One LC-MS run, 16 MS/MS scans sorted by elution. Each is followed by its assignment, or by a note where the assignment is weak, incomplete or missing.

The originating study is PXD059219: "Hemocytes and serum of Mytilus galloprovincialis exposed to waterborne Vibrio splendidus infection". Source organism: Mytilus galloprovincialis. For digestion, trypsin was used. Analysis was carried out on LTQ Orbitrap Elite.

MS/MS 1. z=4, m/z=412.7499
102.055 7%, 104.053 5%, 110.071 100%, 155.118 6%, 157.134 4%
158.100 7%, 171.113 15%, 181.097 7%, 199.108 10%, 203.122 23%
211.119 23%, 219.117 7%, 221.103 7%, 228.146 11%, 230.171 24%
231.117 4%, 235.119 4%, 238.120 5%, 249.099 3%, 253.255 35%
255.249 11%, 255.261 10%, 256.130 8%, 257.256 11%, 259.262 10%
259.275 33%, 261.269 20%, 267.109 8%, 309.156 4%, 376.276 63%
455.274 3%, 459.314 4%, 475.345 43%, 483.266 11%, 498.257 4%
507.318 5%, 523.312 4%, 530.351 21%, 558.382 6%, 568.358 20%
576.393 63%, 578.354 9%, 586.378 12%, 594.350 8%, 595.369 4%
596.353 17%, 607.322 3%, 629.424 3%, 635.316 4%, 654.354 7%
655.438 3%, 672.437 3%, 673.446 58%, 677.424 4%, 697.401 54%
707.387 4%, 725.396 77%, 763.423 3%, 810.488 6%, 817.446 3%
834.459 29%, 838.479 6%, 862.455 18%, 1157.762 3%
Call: LARPGTIEHPTVK[TMT6plex]
ID confidence: 95%
Next best: LARPGTEIHPTVK[TMT6plex] (5%)
Explained intensity: 44%; Backbone bonds with an ion: 6 of 12
Interpreted peaks (first sequence): 110.071 = imm. H, 576.393 = y3, 376.276 = y1, 673.446 = y4, 475.345 = y2, 230.171 = tag ion, 568.358 = a6, 596.353 = b6, 256.130 = int. PGT, 102.055 = imm. E, 810.488 = a8, 558.382 = y3-H2O, 838.479 = b8, 238.120 = int. PGT-H2O, 635.316 = int. PGTIEH, 157.134 = a2, 498.257 = int. PGTIE, 655.438 = y4-H2O

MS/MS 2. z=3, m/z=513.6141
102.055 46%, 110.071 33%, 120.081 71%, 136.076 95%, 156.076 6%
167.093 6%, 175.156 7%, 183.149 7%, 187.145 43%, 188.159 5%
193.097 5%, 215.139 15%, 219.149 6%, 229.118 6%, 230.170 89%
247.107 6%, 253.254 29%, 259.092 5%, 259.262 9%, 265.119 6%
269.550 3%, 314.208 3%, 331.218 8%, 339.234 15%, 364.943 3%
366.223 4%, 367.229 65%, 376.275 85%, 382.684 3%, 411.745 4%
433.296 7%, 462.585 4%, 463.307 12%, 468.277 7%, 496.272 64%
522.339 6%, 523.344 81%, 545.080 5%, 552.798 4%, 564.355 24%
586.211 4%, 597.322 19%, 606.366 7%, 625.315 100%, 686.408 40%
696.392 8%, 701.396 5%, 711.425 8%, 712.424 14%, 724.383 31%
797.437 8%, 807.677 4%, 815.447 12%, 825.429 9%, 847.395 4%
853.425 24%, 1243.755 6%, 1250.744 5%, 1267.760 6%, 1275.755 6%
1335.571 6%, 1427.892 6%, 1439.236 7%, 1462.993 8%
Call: [TMT6plex]-HEEVEYFK[TMT6plex]
ID confidence: 99%
Next best: none
Explained intensity: 73%; Backbone bonds with an ion: 7 of 7
Interpreted peaks: 625.315 = b3, 136.076 = imm. Y, 230.170 = tag ion, 376.275 = y1, 523.344 = y2, 120.081 = imm. F, 367.229 = b1, 496.272 = b2, 102.055 = imm. E, 686.408 = y3, 110.071 = imm. H, 724.383 = b4, 853.425 = b5, 597.322 = a3, 339.234 = a1, 815.447 = y4, 825.429 = a5, 696.392 = a4, 797.437 = y4-H2O, 468.277 = a2, 229.118 = int. EV, 259.092 = int. EE

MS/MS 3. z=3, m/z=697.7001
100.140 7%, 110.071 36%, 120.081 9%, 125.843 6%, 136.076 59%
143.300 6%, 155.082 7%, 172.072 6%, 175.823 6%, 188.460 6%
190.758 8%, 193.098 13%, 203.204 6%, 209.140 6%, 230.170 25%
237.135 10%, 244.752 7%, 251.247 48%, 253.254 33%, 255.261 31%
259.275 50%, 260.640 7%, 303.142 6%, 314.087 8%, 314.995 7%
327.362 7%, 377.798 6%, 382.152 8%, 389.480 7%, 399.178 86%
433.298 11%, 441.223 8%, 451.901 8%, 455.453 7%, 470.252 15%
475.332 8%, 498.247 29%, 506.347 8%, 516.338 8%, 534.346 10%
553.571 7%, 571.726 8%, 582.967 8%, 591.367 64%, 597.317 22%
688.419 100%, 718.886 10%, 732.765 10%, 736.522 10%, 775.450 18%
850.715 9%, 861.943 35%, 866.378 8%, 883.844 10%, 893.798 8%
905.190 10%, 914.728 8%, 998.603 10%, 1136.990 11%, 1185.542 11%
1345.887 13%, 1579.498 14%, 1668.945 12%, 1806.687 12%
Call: FNHVVTNIGNGYSPGTGK[TMT6plex]
ID confidence: 90%
Next best: none
Explained intensity: 50%; Backbone bonds with an ion: 8 of 17
Interpreted peaks: 688.419 = y5, 399.178 = b3, 591.367 = y4, 136.076 = imm. Y, 110.071 = imm. H, 498.247 = b4, 230.170 = tag ion, 597.317 = b5, 775.450 = y6, 470.252 = a4, 433.298 = y2, 534.346 = y3, 237.135 = int. HV, 120.081 = imm. F, 516.338 = y3-H2O, 382.152 = b3-NH3, 155.082 = int. PG, 209.140 = int. HV-CO, 172.072 = int. GN

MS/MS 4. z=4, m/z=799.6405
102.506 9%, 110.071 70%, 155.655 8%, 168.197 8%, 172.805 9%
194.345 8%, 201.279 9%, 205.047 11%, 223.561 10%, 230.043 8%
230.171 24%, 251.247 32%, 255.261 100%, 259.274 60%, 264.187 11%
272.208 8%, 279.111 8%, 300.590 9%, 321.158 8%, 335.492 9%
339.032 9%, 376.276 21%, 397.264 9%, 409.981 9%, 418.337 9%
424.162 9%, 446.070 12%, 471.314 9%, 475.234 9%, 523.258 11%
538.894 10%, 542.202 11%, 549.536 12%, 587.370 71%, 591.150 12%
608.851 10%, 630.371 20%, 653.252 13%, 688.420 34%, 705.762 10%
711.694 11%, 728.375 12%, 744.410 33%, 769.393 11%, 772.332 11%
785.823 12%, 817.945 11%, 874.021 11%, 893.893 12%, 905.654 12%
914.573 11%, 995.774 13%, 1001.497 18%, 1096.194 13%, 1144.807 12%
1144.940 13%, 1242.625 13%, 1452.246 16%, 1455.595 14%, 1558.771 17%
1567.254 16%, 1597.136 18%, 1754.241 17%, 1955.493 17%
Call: [TMT6plex]-IEGTNPC[Carbamidomethyl]AHNN[Deamidated]GEC[Carbamidomethyl]SHLC[Carbamidomethyl]LITPNK[TMT6plex]
ID confidence: 65%
Next best: [TMT6plex]-IEGTNPC[Carbamidomethyl]AHN[Deamidated]NGEC[Carbamidomethyl]SHLC[Carbamidomethyl]LITPNK[TMT6plex] (15%)
Interpreted peaks (first sequence): 587.370 = y3, 110.071 = imm. H, 688.420 = y4, 744.410 = b5, 230.171 = tag ion, 376.276 = y1, 630.371 = b4, 1001.497 = b7, 914.573 = y6

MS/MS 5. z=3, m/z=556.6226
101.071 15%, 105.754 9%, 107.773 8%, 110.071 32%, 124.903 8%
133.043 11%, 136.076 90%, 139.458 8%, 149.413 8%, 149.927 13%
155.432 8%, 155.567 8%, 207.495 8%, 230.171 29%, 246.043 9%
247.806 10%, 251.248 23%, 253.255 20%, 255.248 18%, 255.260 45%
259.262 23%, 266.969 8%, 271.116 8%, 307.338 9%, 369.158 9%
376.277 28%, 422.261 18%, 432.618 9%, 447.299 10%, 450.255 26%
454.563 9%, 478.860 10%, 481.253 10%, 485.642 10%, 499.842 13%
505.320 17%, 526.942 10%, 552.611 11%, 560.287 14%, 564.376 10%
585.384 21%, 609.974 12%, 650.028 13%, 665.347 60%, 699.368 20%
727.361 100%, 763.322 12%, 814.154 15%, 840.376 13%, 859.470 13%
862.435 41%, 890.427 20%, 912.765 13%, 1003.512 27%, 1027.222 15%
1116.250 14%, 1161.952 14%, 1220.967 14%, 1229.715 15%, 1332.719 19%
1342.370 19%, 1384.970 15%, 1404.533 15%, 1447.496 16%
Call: [TMT6plex]-GYYGGYIC[Carbamidomethyl]EK[TMT6plex]
ID confidence: 99%
Next best: none
Explained intensity: 41%; Backbone bonds with an ion: 6 of 9
Interpreted peaks: 727.361 = b5, 136.076 = imm. Y, 665.347 = y3, 862.435 = a6, 230.171 = tag ion, 376.277 = y1, 1003.512 = b7, 450.255 = b2, 699.368 = a5, 890.427 = b6, 422.261 = a2, 505.320 = y2, 133.043 = imm. C(cam)

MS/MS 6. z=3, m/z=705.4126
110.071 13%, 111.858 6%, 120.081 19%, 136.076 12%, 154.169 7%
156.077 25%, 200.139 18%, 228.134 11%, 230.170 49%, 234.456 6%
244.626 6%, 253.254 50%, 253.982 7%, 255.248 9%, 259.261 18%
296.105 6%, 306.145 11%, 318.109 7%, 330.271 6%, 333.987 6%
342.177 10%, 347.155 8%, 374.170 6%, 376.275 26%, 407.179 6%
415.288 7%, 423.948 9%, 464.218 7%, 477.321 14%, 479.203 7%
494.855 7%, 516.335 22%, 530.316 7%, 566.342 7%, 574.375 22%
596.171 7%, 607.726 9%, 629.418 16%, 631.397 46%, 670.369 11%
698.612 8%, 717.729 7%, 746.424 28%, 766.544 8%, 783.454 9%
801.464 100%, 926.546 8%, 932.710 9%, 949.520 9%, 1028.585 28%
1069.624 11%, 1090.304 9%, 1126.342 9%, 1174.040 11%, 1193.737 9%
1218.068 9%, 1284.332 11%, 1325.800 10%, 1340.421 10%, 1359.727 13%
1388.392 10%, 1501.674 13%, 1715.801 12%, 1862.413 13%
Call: K[TMT6plex]GTLGDININIDGPTK[TMT6plex]
ID confidence: 95%
Next best: none
Explained intensity: 42%; Backbone bonds with an ion: 10 of 15
Interpreted peaks: 801.464 = b6, 230.170 = tag ion, 631.397 = y4, 746.424 = y5, 1028.585 = b8, 376.275 = y1, 574.375 = y3, 516.335 = b3, 629.418 = b4, 477.321 = y2, 342.177 = int. NIN, 783.454 = b6-H2O, 415.288 = b2, 330.271 = a1

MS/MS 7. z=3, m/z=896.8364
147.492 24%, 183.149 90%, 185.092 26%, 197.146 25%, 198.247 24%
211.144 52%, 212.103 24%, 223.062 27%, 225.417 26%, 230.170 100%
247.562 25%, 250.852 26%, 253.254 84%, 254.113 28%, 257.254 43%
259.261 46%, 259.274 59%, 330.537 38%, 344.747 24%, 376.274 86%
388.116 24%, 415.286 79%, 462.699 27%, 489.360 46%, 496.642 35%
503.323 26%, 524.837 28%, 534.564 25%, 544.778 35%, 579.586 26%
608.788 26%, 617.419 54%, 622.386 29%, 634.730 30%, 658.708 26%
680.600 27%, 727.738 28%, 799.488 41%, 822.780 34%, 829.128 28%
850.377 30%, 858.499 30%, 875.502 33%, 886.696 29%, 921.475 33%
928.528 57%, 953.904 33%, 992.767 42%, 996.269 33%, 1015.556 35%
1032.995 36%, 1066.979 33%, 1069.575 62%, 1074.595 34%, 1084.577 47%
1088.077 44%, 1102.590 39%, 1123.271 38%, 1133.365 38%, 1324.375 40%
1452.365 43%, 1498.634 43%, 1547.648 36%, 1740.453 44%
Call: GK[TMT6plex]PSSIESSPIILQM[Oxidation]EEQIK[TMT6plex]
ID confidence: 85%
Next best: GK[TMT6plex]PSSIESSP[Oxidation]IILQMEEQIK[TMT6plex] (5%)
Explained intensity: 26%; Backbone bonds with an ion: 9 of 19
Interpreted peaks (first sequence): 230.170 = tag ion, 376.274 = y1, 415.286 = b2, 928.528 = b7, 617.419 = y3, 1084.577 = b9-H2O, 489.360 = y2, 799.488 = b6, 1102.590 = b9, 1015.556 = b8, 1074.595 = a9, 875.502 = y5

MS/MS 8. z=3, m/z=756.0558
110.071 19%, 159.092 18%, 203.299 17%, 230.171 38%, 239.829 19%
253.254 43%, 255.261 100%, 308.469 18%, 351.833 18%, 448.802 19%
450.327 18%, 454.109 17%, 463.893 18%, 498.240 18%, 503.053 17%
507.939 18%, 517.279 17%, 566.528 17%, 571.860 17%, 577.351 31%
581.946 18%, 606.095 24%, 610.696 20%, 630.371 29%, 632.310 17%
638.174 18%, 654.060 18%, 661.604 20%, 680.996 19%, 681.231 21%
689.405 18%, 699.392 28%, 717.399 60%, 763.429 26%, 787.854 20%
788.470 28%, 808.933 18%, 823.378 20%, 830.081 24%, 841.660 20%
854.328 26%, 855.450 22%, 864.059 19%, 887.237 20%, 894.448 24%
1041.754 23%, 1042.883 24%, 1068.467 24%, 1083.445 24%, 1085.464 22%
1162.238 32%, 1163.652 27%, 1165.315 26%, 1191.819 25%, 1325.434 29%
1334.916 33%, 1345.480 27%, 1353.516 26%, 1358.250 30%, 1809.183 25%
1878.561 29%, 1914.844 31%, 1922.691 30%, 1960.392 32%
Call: [TMT6plex]-GETLSVC[Carbamidomethyl]QQN[Deamidated]GVWSNK[TMT6plex]
ID confidence: 50%
Next best: none
Interpreted peaks: 717.399 = b5, 230.171 = tag ion, 577.351 = y3, 630.371 = b4, 699.392 = b5-H2O, 763.429 = y4, 689.405 = a5, 159.092 = imm. W, 517.279 = b3

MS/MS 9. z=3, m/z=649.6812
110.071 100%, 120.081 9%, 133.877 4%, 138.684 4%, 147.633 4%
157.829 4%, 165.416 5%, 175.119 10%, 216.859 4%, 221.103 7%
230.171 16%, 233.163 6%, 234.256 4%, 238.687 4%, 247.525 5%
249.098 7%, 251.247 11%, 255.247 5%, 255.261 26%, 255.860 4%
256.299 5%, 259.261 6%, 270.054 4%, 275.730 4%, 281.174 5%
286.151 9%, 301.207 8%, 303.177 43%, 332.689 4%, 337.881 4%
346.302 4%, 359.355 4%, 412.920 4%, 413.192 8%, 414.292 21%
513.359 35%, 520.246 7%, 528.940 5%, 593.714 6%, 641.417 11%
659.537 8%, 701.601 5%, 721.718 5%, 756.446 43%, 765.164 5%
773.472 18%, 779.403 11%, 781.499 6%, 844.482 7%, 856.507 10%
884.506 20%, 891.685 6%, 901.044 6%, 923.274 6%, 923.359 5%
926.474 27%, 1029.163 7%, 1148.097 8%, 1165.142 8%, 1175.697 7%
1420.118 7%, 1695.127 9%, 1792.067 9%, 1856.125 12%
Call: [TMT6plex]-ALVAGDQHFITFDQR
ID confidence: 99%
Next best: none
Explained intensity: 55%; Backbone bonds with an ion: 10 of 14
Interpreted peaks: 110.071 = imm. H, 756.446 = b6, 303.177 = y2, 513.359 = b3, 926.474 = y7, 414.292 = b2, 884.506 = b7, 230.171 = tag ion, 779.403 = y6, 641.417 = b5, 175.119 = y1, 856.507 = a7, 120.081 = imm. F, 286.151 = y2-NH3, 301.207 = b1, 413.192 = int. QHF

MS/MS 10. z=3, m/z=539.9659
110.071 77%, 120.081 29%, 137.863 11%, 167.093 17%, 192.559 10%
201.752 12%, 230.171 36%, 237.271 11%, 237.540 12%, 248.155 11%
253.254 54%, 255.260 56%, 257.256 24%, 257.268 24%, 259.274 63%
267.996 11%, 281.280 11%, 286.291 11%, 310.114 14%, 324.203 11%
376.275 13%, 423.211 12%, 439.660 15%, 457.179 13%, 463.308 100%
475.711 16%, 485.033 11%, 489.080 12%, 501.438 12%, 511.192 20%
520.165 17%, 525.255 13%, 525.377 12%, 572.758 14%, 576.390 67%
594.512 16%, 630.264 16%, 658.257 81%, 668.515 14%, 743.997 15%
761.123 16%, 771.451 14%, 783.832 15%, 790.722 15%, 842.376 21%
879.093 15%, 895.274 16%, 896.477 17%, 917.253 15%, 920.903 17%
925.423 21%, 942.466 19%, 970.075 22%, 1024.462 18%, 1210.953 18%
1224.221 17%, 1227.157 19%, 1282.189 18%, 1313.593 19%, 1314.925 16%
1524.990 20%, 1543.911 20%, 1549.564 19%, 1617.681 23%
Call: NSHGDFLATVLSK[TMT6plex]
ID confidence: 99%
Next best: none
Explained intensity: 35%; Backbone bonds with an ion: 6 of 12
Interpreted peaks: 463.308 = y2, 658.257 = b6, 110.071 = imm. H, 576.390 = y3, 230.171 = tag ion, 120.081 = imm. F, 925.423 = b9-H2O, 842.376 = b8, 511.192 = b5, 630.264 = a6, 310.114 = int. HGD, 376.275 = y1

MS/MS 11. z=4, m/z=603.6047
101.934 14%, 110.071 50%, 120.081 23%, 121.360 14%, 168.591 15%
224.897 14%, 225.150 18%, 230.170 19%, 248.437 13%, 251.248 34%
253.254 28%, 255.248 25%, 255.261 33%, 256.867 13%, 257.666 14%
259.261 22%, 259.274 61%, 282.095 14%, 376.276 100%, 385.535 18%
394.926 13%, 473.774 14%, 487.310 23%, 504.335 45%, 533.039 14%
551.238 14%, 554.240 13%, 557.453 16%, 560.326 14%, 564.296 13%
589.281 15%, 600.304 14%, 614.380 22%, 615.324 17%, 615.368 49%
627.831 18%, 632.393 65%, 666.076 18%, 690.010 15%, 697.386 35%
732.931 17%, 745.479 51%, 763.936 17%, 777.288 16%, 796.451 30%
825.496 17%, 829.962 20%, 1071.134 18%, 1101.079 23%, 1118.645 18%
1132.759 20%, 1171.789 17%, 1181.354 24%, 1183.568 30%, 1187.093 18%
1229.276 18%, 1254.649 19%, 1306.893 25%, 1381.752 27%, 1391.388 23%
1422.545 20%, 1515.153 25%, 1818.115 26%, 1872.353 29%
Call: SK[TMT6plex]DHVLTEDVLSLIQQK[TMT6plex]
ID confidence: 99%
Next best: none
Explained intensity: 35%; Backbone bonds with an ion: 8 of 16
Interpreted peaks: 376.276 = y1, 632.393 = y3, 745.479 = y4, 110.071 = imm. H, 615.368 = y3-NH3, 504.335 = y2, 697.386 = b4, 796.451 = b5, 487.310 = y2-NH3, 614.380 = y3-H2O, 1254.649 = b9, 230.170 = tag ion, 627.831 = b9^2+, 560.326 = b3

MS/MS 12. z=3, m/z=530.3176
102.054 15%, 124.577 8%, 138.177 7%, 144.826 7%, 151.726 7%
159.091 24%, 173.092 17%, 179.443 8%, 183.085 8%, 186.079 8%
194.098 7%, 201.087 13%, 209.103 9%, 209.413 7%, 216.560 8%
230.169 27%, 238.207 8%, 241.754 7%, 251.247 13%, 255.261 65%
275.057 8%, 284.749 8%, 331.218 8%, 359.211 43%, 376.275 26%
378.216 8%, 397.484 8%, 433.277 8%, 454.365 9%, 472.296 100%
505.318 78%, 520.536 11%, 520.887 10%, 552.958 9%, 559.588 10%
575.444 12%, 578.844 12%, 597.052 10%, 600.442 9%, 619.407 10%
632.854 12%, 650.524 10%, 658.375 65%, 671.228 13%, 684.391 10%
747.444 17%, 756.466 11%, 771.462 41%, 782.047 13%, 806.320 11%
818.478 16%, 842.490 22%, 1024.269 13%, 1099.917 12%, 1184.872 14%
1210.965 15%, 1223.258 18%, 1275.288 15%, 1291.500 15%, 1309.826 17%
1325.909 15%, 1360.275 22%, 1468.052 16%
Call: [TMT6plex]-EIWIAEIEK[TMT6plex]
ID confidence: 99%
Next best: none
Explained intensity: 47%; Backbone bonds with an ion: 7 of 8
Interpreted peaks: 472.296 = b2, 505.318 = y2, 658.375 = b3, 359.211 = b1, 771.462 = b4, 230.169 = tag ion, 376.275 = y1, 159.091 = imm. W, 842.490 = b5, 747.444 = y4, 173.092 = int. AE-CO, 818.478 = y5, 102.054 = imm. E, 201.087 = int. AE, 331.218 = a1

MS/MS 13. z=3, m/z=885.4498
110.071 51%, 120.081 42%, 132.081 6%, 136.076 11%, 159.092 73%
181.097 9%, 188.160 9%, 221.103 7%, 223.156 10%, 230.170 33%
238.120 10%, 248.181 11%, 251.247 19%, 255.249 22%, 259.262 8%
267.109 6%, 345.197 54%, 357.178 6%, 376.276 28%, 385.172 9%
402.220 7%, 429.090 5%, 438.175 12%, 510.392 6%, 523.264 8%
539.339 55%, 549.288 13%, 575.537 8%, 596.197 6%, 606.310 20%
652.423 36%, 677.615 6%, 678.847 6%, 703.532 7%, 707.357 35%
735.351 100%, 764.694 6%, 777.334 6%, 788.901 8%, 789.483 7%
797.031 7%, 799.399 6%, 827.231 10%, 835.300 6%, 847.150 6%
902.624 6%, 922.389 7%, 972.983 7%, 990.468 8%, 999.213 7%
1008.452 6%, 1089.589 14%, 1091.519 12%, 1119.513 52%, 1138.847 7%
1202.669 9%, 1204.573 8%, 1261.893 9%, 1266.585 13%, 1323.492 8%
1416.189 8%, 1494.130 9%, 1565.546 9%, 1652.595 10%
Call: [TMT6plex]-N[Deamidated]GFGEPTGEFWLGNEHIYK[TMT6plex]
ID confidence: 99%
Next best: none
Explained intensity: 68%; Backbone bonds with an ion: 14 of 18
Interpreted peaks: 735.351 = b5, 159.092 = imm. W, 539.339 = y2, 345.197 = b1, 1119.513 = b9, 110.071 = imm. H, 120.081 = imm. F, 652.423 = y3, 707.357 = a5, 230.170 = tag ion, 376.276 = y1, 606.310 = b4, 1089.589 = y7, 1266.585 = b10, 549.288 = b3, 438.175 = int. GNEH, 1091.519 = a9, 136.076 = imm. Y, 1202.669 = y8, 385.172 = int. GEPT, 990.468 = b8, 789.483 = y4, 402.220 = b2, 267.109 = int. EH

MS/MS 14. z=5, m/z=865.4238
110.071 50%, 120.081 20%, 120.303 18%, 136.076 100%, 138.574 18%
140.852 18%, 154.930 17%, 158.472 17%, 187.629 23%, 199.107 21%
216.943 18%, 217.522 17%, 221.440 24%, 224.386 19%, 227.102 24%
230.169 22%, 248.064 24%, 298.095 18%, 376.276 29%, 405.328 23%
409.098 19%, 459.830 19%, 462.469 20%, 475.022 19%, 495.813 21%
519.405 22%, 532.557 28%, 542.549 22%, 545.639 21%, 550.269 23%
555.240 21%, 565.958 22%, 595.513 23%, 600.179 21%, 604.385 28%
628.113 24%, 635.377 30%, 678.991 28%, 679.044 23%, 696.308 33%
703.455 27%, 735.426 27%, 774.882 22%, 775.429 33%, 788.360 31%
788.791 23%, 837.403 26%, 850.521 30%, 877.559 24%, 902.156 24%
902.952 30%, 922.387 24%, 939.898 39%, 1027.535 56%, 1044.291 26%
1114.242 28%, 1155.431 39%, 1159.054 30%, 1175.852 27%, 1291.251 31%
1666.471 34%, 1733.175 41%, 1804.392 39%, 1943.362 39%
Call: [TMT6plex]-GFVTTEYVC[Carbamidomethyl]ADEDPEFYGSQNYNHGLIHFVEVK[TMT6plex]
ID confidence: 60%
Next best: none
Interpreted peaks: 136.076 = imm. Y, 1027.535 = b7, 110.071 = imm. H, 850.521 = y5, 376.276 = y1, 604.385 = y3, 735.426 = b5, 703.455 = y4, 230.169 = tag ion, 120.081 = imm. F

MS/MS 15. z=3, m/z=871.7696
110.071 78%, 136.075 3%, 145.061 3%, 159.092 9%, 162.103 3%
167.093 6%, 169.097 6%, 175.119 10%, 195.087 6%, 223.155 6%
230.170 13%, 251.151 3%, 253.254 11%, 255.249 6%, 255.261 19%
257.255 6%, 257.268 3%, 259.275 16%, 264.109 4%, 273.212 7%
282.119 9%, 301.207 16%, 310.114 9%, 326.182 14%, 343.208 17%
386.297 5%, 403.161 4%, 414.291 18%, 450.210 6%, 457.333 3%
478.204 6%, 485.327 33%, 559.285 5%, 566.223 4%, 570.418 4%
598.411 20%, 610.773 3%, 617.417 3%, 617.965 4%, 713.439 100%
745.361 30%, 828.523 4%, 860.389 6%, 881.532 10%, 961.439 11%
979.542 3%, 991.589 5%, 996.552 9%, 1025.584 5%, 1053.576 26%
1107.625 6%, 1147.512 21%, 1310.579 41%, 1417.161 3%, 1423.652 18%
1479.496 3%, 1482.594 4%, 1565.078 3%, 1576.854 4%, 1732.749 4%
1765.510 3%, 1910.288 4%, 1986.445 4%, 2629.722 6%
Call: [TMT6plex]-ALAIDPAN[Deamidated]GHIYWTDWSEPAR
ID confidence: 99%
Next best: none
Explained intensity: 79%; Backbone bonds with an ion: 17 of 20
Interpreted peaks: 713.439 = b5, 110.071 = imm. H, 1310.579 = y10, 485.327 = b3, 745.361 = y6, 1053.576 = b9, 1147.512 = y9, 598.411 = b4, 414.291 = b2, 1423.652 = y11, 343.208 = y3, 301.207 = b1, 326.182 = y3-NH3, 230.170 = tag ion, 961.439 = y8, 175.119 = y1, 881.532 = b7, 310.114 = int. N[Deamidated]GH, 996.552 = b8, 159.092 = imm. W, 273.212 = a1, 167.093 = int. GH-CO, 195.087 = int. GH, 478.204 = int. PAN[Deamidated]GH, 223.155 = int. HI-CO, 169.097 = int. PA, 860.389 = y7, 559.285 = y5, 386.297 = a2, 1025.584 = a9, 570.418 = a4, 403.161 = int. WTD, 566.223 = int. YWTD, 457.333 = a3, 136.075 = imm. Y, 251.151 = int. HI

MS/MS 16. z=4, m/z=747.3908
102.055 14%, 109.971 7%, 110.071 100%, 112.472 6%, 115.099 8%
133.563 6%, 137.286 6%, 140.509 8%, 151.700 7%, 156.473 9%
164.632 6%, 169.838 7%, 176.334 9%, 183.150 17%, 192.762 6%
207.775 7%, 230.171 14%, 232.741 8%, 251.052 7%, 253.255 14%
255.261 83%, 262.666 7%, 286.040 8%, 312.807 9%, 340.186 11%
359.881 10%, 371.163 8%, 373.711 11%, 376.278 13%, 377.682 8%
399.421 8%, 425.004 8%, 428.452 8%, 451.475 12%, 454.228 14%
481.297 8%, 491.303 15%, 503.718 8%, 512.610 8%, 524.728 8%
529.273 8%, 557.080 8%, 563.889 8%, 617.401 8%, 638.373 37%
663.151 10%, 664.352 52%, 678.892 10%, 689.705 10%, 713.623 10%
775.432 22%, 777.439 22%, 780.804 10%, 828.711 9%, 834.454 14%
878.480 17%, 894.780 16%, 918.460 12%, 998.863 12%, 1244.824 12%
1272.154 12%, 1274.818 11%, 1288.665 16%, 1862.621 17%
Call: [TMT6plex]-FSAELTHPIENMVADEVVHFDK[TMT6plex]
ID confidence: 90%
Next best: none
Explained intensity: 39%; Backbone bonds with an ion: 8 of 21
Interpreted peaks: 110.071 = imm. H, 664.352 = b4, 638.373 = y3, 775.432 = y4, 777.439 = b5, 878.480 = b6, 1288.665 = y9, 491.303 = y2, 102.055 = imm. E, 230.171 = tag ion, 454.228 = int. PIEN, 376.278 = y1, 340.186 = int. PIE